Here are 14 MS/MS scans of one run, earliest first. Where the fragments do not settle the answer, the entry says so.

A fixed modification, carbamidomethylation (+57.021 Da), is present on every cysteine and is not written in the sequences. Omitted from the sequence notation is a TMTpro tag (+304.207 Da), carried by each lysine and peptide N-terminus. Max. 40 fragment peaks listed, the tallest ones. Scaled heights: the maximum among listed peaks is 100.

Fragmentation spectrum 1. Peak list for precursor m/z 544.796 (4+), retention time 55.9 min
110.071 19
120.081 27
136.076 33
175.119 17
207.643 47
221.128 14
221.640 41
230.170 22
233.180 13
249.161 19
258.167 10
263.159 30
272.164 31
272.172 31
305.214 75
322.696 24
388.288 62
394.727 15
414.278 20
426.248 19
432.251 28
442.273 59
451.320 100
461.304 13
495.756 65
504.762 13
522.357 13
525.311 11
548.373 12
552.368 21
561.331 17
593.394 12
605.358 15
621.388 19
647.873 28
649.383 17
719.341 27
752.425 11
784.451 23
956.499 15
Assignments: 110.071 -> imm(H); 120.081 -> imm(F); 136.076 -> imm(Y); 221.640 -> b1++; 263.159 -> b2-H2O++; 272.164 -> b2++; 305.214 -> whole tag; 414.278 -> a1; 432.251 -> b6+++; 442.273 -> b1; 451.320 -> y1; 525.311 -> b2-H2O; 552.368 -> y2; 605.358 -> KGD internal; 621.388 -> y3-H3PO4; 647.873 -> b6++; 752.425 -> FKGD internal; 784.451 -> y4-H3PO4; 956.499 -> y6-H3PO4
Match: HTFKGDYS[+79.9663]TK
Probability correct: 0.98
Modifications: phosphorylation on S8; Share of listed intensity explained: 56%; Neutral mass: 2175.155 Da

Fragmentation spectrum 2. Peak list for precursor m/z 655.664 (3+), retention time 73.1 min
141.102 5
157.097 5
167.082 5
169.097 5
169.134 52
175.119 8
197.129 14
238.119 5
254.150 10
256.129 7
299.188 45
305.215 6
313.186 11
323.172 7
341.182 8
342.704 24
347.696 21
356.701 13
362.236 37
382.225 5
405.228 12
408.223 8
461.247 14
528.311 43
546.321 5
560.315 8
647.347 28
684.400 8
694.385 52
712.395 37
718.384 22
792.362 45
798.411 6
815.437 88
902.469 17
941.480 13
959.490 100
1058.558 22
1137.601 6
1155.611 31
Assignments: 141.102 -> PA-CO internal; 157.097 -> VG internal; 169.097 -> PA internal; 169.134 -> PV-CO internal; 175.119 -> y1; 197.129 -> PV internal; 238.119 -> SPA-H2O internal; 254.150 -> PVG internal; 256.129 -> SPA internal; 305.215 -> whole tag; 341.182 -> SPVG internal; 362.236 -> b1; 408.223 -> y8++; 461.247 -> y4; 528.311 -> b3-H3PO4; 560.315 -> y5; 647.347 -> y6; 712.395 -> b5-H3PO4; 718.384 -> y7; 792.362 -> b5-H2O; 798.411 -> y8-NH3; 815.437 -> y8; 902.469 -> y9; 941.480 -> y10-H2O; 959.490 -> y10; 1058.558 -> y11; 1137.601 -> y12-H2O; 1155.611 -> y12
Match: GPS[+79.9663]PSPVGSPASVAQSR
Probability correct: 0.80
Alternative assignments: GPSPS[+79.9663]PVGSPASVAQSR [0.15]
Too few site-determining ions to place the modification firmly.
Neutral mass: 1963.970 Da

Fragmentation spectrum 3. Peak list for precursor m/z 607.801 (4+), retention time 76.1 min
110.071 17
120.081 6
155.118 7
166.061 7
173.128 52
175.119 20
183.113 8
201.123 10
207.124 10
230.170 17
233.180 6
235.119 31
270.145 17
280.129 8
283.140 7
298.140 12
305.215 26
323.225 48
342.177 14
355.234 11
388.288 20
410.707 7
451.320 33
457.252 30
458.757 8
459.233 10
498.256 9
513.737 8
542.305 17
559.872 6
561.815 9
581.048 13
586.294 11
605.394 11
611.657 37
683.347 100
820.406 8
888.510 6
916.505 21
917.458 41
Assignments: 110.071 -> imm(H); 175.119 -> y1; 283.140 -> PGQ internal; 305.215 -> whole tag; 342.177 -> y6++; 410.707 -> y7++; 457.252 -> y4; 459.233 -> y8++; 586.294 -> y5; 683.347 -> y6; 820.406 -> y7; 917.458 -> y8
Match: SLS[+79.9663]LDPGQSLEPHPEGPQR
Probability correct: 0.30
Alternative assignments: S[+79.9663]LSLDPGQSLEPHPEGPQR [0.30]; SLSLDPGQS[+79.9663]LEPHPEGPQR [0.25]
Too few site-determining ions to place the modification firmly.
Neutral mass: 2427.175 Da

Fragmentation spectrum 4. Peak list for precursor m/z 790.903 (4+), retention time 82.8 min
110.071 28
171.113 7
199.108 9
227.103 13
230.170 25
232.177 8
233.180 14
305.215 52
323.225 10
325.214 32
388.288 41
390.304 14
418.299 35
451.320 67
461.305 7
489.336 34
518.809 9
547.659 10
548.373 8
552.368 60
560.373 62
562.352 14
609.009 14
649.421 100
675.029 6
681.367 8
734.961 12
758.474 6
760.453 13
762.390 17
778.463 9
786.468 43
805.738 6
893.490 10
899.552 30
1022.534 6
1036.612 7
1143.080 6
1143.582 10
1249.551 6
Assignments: 110.071 -> imm(H); 171.113 -> PT-CO internal; 199.108 -> PT internal; 227.103 -> PE internal; 305.215 -> whole tag; 325.214 -> y3++; 390.304 -> a1; 418.299 -> b1; 451.320 -> y1; 489.336 -> b2; 518.809 -> b7++; 547.659 -> b10+++; 552.368 -> y2; 560.373 -> b3; 649.421 -> y3; 734.961 -> b8++; 758.474 -> a5; 760.453 -> y4-H2O; 778.463 -> y4; 786.468 -> b5; 893.490 -> y5; 899.552 -> b6; 1022.534 -> y6; 1036.612 -> b7; 1143.080 -> b16-H3PO4++; 1143.582 -> b16-H3PO4++ iso1
Match: IAAPELHKGDS[+79.9663]DSEEDEPTK
Probability correct: 0.55
Alternative assignments: IAAPELHKGDSDS[+79.9663]EEDEPTK [0.45]
Too few site-determining ions to place the modification firmly.
Neutral mass: 3159.583 Da

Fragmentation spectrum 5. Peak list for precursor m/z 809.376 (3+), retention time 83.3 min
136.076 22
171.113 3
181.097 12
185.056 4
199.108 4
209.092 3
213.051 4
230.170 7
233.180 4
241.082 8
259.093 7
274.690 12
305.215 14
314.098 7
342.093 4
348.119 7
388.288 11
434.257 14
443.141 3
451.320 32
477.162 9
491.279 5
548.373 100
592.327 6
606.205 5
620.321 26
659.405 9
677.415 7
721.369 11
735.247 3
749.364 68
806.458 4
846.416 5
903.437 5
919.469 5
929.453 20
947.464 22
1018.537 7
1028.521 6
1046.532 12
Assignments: 136.076 -> imm(Y); 171.113 -> PT-CO internal; 181.097 -> PT-H2O internal; 199.108 -> PT internal; 241.082 -> EE-H2O internal; 259.093 -> EE internal; 274.690 -> y2++; 305.215 -> whole tag; 434.257 -> b1; 451.320 -> y1; 491.279 -> b2; 548.373 -> y2; 592.327 -> a3; 620.321 -> b3; 659.405 -> y3-H2O; 677.415 -> y3; 721.369 -> a4; 749.364 -> b4; 806.458 -> y4; 846.416 -> b5; 919.469 -> a6; 929.453 -> b6-H2O; 947.464 -> b6; 1018.537 -> a7; 1028.521 -> b7-H2O; 1046.532 -> b7
Match: EGEEPTVYS[+79.9663]DEEEPK
Probability correct: 0.85
Alternative assignments: EGEEPTVY[+79.9663]SDEEEPK [0.15]
Too few site-determining ions to place the modification firmly.
Modifications: phosphorylation on S9; Share of listed intensity explained: 85%; Neutral mass: 2425.106 Da

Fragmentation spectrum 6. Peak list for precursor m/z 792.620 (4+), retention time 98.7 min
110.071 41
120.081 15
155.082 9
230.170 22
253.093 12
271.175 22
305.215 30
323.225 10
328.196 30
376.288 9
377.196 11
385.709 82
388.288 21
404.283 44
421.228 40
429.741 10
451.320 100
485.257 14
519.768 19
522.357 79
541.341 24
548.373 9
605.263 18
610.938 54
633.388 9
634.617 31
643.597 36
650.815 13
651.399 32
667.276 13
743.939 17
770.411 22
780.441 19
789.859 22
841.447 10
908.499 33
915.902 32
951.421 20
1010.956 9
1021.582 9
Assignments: 110.071 -> imm(H); 120.081 -> imm(F); 253.093 -> DH internal; 271.175 -> b2++; 305.215 -> whole tag; 328.196 -> b3++; 376.288 -> a1; 377.196 -> b4-NH3++; 385.709 -> b4++; 404.283 -> b1; 421.228 -> b5++; 451.320 -> y1; 485.257 -> b6++; 519.768 -> b7-H3PO4++; 522.357 -> y2; 541.341 -> b2; 633.388 -> y3-H2O; 643.597 -> b13+++; 650.815 -> b9-H3PO4++; 651.399 -> y3; 667.276 -> b14+++; 770.411 -> b4; 780.441 -> y4; 789.859 -> b11-H3PO4++; 841.447 -> b5; 908.499 -> y6; 915.902 -> b13-H3PO4++; 951.421 -> b14-H3PO4++; 1021.582 -> y7
Match: VHNDAQS[+79.9663]FDYDHDAFLGAEEAK
Probability correct: 0.99
Modifications: phosphorylation on S7; Share of listed intensity explained: 80%; Neutral mass: 3166.451 Da

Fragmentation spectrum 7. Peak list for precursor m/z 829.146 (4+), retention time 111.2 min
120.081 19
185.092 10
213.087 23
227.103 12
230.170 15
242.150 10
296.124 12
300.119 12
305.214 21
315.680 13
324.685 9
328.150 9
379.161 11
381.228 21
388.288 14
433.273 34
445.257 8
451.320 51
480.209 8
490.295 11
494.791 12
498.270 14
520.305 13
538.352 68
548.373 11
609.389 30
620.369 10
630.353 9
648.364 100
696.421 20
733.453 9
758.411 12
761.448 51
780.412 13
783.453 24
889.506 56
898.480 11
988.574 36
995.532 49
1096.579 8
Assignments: 120.081 -> imm(F); 185.092 -> PD-CO internal; 213.087 -> PD internal; 227.103 -> PE internal; 242.150 -> QI internal; 300.119 -> PDS internal; 305.214 -> whole tag; 328.150 -> PET internal; 433.273 -> b1; 451.320 -> y1; 498.270 -> y7++; 520.305 -> b2; 538.352 -> y2; 609.389 -> y3; 620.369 -> a3; 630.353 -> b3-H2O; 648.364 -> b3; 696.421 -> y4; 733.453 -> a4; 761.448 -> b4; 783.453 -> y5; 889.506 -> b5; 898.480 -> y6; 988.574 -> b6; 995.532 -> y7; 1096.579 -> y8
Match: QSQIQVFEDGADTTS[+79.9663]PETPDSSASK
Probability correct: 0.70
Alternative assignments: QSQIQVFEDGADTT[+79.9663]SPETPDSSASK [0.10]; QSQIQVFEDGADT[+79.9663]TSPETPDSSASK [0.10]
Too few site-determining ions to place the modification firmly.
Neutral mass: 3312.555 Da

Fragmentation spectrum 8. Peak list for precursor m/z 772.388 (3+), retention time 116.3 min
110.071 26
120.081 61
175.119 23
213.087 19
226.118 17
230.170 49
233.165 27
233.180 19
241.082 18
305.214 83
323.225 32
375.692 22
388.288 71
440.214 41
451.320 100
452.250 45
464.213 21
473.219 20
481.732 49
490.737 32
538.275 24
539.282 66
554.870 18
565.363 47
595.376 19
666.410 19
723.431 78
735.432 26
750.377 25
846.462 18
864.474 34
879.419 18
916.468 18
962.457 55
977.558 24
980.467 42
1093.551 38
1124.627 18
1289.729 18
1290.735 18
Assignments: 120.081 -> imm(F); 305.214 -> whole tag; 451.320 -> y1; 452.250 -> b1; 473.219 -> y5-NH3++; 481.732 -> y5++; 538.275 -> y6++; 539.282 -> b2; 565.363 -> y2; 666.410 -> y3; 735.432 -> y4-H3PO4; 750.377 -> b4; 864.474 -> y5-H3PO4; 879.419 -> b5; 916.468 -> b6-CH4SO; 962.457 -> y5; 977.558 -> y6-H3PO4; 980.467 -> b6; 1093.551 -> b7; 1124.627 -> y7-H3PO4
Match: M[+15.9949]SPNETLFLES[+79.9663]TNK
Probability correct: 0.95
Modifications: oxidation on M1 and phosphorylation on S11; Share of listed intensity explained: 58%; Neutral mass: 2314.142 Da

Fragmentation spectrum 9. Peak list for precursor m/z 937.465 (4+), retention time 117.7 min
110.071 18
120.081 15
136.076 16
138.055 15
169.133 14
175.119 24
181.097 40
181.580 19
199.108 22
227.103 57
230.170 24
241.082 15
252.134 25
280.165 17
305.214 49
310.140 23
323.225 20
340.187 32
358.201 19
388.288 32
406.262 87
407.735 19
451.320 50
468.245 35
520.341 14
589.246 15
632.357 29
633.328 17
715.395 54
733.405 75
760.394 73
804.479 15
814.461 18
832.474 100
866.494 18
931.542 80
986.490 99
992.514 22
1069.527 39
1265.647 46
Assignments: 175.119 -> y1; 181.097 -> PT-H2O internal; 199.108 -> PT internal; 227.103 -> PE internal; 305.214 -> whole tag; 340.187 -> PEL internal; 406.262 -> b1; 468.245 -> PELQ internal; 589.246 -> PSTSTD internal; 632.357 -> b3; 633.328 -> y12-H3PO4++; 715.395 -> b4-H2O; 733.405 -> b4; 760.394 -> y7; 804.479 -> a5; 814.461 -> b5-H2O; 832.474 -> b5; 931.542 -> b6; 986.490 -> y9; 1069.527 -> y10-H3PO4; 1265.647 -> y12-H3PO4
Match: TPETVVPTAPELQPSTSTDQPVT[+79.9663]PEPTSQATR
Probability correct: 0.90
Modifications: phosphorylation on T23; Share of listed intensity explained: 72%; Neutral mass: 3745.831 Da

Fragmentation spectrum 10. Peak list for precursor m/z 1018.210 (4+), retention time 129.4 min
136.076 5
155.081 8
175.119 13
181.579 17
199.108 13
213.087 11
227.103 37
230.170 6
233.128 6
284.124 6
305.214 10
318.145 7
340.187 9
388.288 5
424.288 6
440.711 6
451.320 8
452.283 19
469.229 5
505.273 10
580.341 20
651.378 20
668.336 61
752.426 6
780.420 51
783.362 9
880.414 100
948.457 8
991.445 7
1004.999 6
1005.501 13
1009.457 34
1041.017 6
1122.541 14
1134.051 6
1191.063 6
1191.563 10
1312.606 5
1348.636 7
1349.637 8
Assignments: 136.076 -> imm(Y); 155.081 -> GP internal; 175.119 -> y1; 199.108 -> EP-CO internal; 213.087 -> PD internal; 227.103 -> EP internal; 284.124 -> GPE internal; 305.214 -> whole tag; 318.145 -> PYG internal; 340.187 -> PEL internal; 424.288 -> a1; 440.711 -> y8++; 452.283 -> b1; 469.229 -> PELE internal; 505.273 -> y5; 580.341 -> b2; 651.378 -> b3; 668.336 -> y6; 752.426 -> a4; 780.420 -> b4; 783.362 -> y7; 880.414 -> y8; 948.457 -> b14-H3PO4++; 991.445 -> y9-H2O; 1004.999 -> b15-H3PO4++; 1005.501 -> b15-H3PO4++ iso1; 1009.457 -> y9; 1122.541 -> y10; 1191.063 -> b19-H3PO4++; 1191.563 -> b19-H3PO4++ iso1; 1312.606 -> b22-H3PO4++; 1348.636 -> y12; 1349.637 -> y12 iso1
Match: FQAEPYGLEDDTRS[+79.9663]LAADDEGGPELEPDYGTATR
Probability correct: 0.50
Alternative assignments: FQAEPYGLEDDT[+79.9663]RSLAADDEGGPELEPDYGTATR [0.40]
Too few site-determining ions to place the modification firmly.
Neutral mass: 4068.811 Da

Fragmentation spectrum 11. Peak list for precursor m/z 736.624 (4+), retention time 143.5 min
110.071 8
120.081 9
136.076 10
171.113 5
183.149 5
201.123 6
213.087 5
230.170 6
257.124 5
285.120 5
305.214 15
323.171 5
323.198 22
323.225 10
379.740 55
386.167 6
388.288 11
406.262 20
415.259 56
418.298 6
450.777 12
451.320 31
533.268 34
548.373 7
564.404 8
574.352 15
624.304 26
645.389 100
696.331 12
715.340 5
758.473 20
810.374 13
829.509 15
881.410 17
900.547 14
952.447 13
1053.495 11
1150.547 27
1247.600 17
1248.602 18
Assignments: 136.076 -> imm(Y); 201.123 -> LS internal; 257.124 -> AAN internal; 305.214 -> whole tag; 406.262 -> b1; 533.268 -> y5; 574.352 -> b3; 624.304 -> y12++; 645.389 -> b4; 696.331 -> y6; 758.473 -> b5; 810.374 -> y7; 829.509 -> b6; 881.410 -> y8; 900.547 -> b7; 952.447 -> y9; 1053.495 -> y10; 1150.547 -> y11; 1247.600 -> y12; 1248.602 -> y12 iso1
Match: TPAALAALSLTGSGT[+79.9663]PPTAANYPSSSR
Probability correct: 0.30
Alternative assignments: TPAALAALS[+79.9663]LTGSGTPPTAANYPSSSR [0.30]; TPAALAALSLTGS[+79.9663]GTPPTAANYPSSSR [0.20]; TPAALAALSLT[+79.9663]GSGTPPTAANYPSSSR [0.15]
Too few site-determining ions to place the modification firmly.
Neutral mass: 2942.467 Da

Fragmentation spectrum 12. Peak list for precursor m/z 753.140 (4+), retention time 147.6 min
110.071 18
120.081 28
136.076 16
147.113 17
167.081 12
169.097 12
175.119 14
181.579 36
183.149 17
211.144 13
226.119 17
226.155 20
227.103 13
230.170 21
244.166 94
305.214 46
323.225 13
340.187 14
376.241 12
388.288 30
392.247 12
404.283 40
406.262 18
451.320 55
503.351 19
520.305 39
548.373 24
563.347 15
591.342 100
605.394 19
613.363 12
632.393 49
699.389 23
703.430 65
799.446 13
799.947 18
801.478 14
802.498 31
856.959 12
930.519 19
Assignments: 120.081 -> imm(F); 305.214 -> whole tag; 340.187 -> PLE internal; 376.241 -> y4++; 392.247 -> b1; 451.320 -> y1; 520.305 -> b2; 563.347 -> a3; 591.342 -> b3; 613.363 -> y8++; 699.389 -> y10++; 799.446 -> y12++; 799.947 -> y12++ iso1; 801.478 -> b5; 856.959 -> y13++; 930.519 -> b6
Match: SQAPLES[+79.9663]SLDSLGDVFLDSGRK
Probability correct: 0.50
Alternative assignments: SQAPLESS[+79.9663]LDSLGDVFLDSGRK [0.50]
Too few site-determining ions to place the modification firmly.
Neutral mass: 3008.531 Da

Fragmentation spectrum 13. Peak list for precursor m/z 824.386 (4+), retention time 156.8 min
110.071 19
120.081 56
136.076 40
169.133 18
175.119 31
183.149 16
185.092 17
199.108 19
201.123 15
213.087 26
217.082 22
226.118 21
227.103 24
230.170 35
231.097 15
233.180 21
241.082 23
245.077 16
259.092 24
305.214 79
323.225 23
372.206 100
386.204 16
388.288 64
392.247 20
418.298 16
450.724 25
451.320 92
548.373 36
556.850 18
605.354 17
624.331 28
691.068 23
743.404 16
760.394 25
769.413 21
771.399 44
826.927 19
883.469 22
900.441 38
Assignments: 120.081 -> imm(F); 136.076 -> imm(Y); 175.119 -> y1; 305.214 -> whole tag; 392.247 -> b1; 624.331 -> b3-H3PO4; 769.413 -> y10++; 771.399 -> b4-H3PO4; 826.927 -> y11++; 883.469 -> y12++; 900.441 -> b5-H3PO4
Match: SYS[+79.9663]FEASEEDLDVDDKVEELMR
Probability correct: 0.85
Alternative assignments: other [0.15]
Modifications: phosphorylation on S3; Share of listed intensity explained: 33%; Neutral mass: 3293.515 Da

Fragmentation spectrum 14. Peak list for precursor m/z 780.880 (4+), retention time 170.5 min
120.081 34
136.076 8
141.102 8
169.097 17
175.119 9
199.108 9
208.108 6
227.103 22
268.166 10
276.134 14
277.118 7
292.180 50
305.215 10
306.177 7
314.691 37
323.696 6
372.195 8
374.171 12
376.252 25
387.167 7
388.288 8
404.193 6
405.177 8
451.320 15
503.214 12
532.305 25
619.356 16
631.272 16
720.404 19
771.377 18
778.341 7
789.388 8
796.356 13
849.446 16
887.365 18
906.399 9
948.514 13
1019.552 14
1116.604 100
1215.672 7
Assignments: 120.081 -> imm(F); 136.076 -> imm(Y); 141.102 -> PA-CO internal; 169.097 -> PA internal; 175.119 -> y1; 199.108 -> TP internal; 227.103 -> PE internal; 268.166 -> VPA internal; 276.134 -> QF internal; 277.118 -> EF internal; 305.215 -> whole tag; 374.171 -> PEF internal; 376.252 -> b1; 387.167 -> FEQ-H2O internal; 404.193 -> QFQ internal; 405.177 -> FEQ internal; 503.214 -> PEFE internal; 532.305 -> b3-H3PO4; 619.356 -> y5; 631.272 -> PEFEQ internal; 720.404 -> y6; 778.341 -> PEFEQF internal; 789.388 -> b5-H3PO4; 849.446 -> y7; 887.365 -> b5; 948.514 -> y8; 1019.552 -> y9; 1116.604 -> y10; 1215.672 -> y11
Match: ASS[+79.9663]PCPEFEQFQIVPAVETPYLAR
Probability correct: 0.70
Alternative assignments: AS[+79.9663]SPCPEFEQFQIVPAVETPYLAR [0.20]
Too few site-determining ions to place the modification firmly.
Neutral mass: 3119.491 Da

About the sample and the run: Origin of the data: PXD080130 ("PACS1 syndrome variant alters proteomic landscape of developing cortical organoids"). Sample source (organism): Homo sapiens. Sample conditions: material: cortical organoids. Proteolysis: trypsin. MS instrument: Orbitrap Fusion Lumos | fragmentation: HCD.